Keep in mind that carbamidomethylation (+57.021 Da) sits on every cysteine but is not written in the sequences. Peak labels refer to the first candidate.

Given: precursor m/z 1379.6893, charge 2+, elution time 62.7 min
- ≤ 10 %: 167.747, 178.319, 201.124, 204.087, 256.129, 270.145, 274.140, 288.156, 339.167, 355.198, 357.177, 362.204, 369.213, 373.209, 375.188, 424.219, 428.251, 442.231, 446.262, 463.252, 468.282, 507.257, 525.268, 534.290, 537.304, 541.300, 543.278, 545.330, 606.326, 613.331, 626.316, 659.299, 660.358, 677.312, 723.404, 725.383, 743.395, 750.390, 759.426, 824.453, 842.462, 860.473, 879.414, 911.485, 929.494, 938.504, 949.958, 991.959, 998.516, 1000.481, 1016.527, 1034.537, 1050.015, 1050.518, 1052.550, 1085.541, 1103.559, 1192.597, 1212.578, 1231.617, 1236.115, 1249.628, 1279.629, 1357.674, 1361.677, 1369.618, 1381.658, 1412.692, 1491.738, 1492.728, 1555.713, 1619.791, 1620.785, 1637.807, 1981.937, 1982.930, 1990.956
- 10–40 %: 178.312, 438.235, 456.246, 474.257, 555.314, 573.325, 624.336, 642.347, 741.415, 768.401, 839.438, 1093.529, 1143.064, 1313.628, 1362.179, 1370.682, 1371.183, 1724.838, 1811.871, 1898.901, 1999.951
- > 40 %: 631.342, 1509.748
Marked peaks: {"362.204": "y3 +NTK", "463.252": "y4 +T", "534.290": "y5 +A", "631.342": "y6 +P", "768.401": "y7 +H", "839.438": "y8 +A", "938.504": "y9 +V", "1052.550": "y10 +N", "1212.578": "y11 +C", "1313.628": "y12 +T", "1412.692": "y13 +V", "1509.748": "y14 +P", "1637.807": "y15 +Q", "1724.838": "y16 +S", "1811.871": "y17 +S", "1898.901": "y18 +S", "949.958": "y18^2", "1999.951": "y19 +T", "1000.481": "y19^2", "1050.015": "y20^2 +V", "1093.529": "y21^2 +S", "1143.064": "y22^2 +V", "1192.597": "y23^2 +V", "1236.115": "y24^2 +S", "1279.629": "y25^2 +S", "201.124": "b2 +SL", "288.156": "b3 +S", "375.188": "b4 +S", "474.257": "b5 +V", "573.325": "b6 +V", "660.358": "b7 +S", "759.426": "b8 +V", "860.473": "b9 +T", "1034.537": "b11 +SS", "1249.628": "b13 +SQ", "613.331": "y6-H2O", "750.390": "y7-H2O", "1491.738": "y14-H2O", "1492.728": "y14-NH3", "1619.791": "y15-H2O", "1620.785": "y15-NH3", "1981.937": "y19-H2O", "1982.930": "y19-NH3", "991.959": "y19-NH3^2", "270.145": "b3-H2O", "357.177": "b4-H2O", "456.246": "b5-H2O", "555.314": "b6-H2O", "642.347": "b7-H2O", "741.415": "b8-H2O", "842.462": "b9-H2O", "929.494": "b10-H2O", "1016.527": "b11-H2O", "1103.559": "b12-H2O", "1231.617": "b13-H2O", "446.262": "a5", "545.330": "a6", "1370.682": "p-H2O^2", "1371.183": "p-NH3^2", "256.129": "internal SSV-H2O", "274.140": "internal SSV", "373.209": "internal SSVV", "1050.518": "y20^2 isotope"}
What it could be:
1) SLSSVVSVTSSSQPVTCNVAHPATNTK (confidence 99%)
PTMs: only the fixed ones | Elemental formula: C114H192N34O43S | Calculated mass: 2757.3603 Da | Mass error: +1.3 ppm | Cleavages seen: 23 of 26 | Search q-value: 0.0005 | Specificity: one end was not made by the enzyme

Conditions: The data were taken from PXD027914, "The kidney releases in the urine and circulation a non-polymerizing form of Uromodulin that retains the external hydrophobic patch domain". The specimen is from Homo sapiens. Recorded for this sample: method: Orbitrap Fusion Lumos, trypsin digest, EThcD. Proteins were digested with trypsin. The technique used to fragment the peptides was HCD.